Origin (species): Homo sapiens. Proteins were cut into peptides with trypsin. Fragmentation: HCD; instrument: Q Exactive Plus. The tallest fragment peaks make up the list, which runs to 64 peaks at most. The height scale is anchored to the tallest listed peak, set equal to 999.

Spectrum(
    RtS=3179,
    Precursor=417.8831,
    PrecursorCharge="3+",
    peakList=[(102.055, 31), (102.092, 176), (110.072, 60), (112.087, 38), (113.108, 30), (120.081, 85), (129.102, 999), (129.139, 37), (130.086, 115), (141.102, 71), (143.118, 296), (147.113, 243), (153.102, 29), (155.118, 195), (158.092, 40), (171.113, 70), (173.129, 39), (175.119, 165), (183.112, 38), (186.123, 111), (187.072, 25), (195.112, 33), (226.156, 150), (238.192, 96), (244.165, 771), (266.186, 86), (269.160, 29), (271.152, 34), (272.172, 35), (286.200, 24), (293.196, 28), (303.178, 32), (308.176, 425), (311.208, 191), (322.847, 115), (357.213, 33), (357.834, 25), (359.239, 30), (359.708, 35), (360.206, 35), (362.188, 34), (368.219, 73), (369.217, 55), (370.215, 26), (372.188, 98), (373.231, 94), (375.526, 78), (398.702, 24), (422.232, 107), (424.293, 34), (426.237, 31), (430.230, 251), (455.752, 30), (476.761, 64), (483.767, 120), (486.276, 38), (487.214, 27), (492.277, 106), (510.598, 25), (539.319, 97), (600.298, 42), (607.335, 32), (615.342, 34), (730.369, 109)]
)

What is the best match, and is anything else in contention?
S[+79.9663]IKLDGKGEPK (prob. 99%)

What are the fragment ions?
immonium E at 102.06; y1-H2O at 129.10; y1-NH3 at 130.09; y1 at 147.11; b2-H3PO4 at 183.11; y2-H2O at 226.16; y2 at 244.17; y5-NH3++ at 271.15; y6++ at 308.18; b3-H3PO4 at 311.21; int(KLD) at 357.21; int(GKGE) at 372.19; y8++ at 422.23; b4-H3PO4 at 424.29; y4 at 430.23; b9-H3PO4++ at 455.75; y9++ at 486.28; b5-H3PO4 at 539.32; y6 at 615.34; y7 at 730.37

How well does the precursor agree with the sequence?
Calculated m/z 417.8830 implies an error of +0.2 ppm.

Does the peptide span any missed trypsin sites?
2 altogether: after K3 and K7.

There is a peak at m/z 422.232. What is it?
That peak, m/z 422.232, is y8++: the last 8 residues (LDGKGEPK), charge 2+.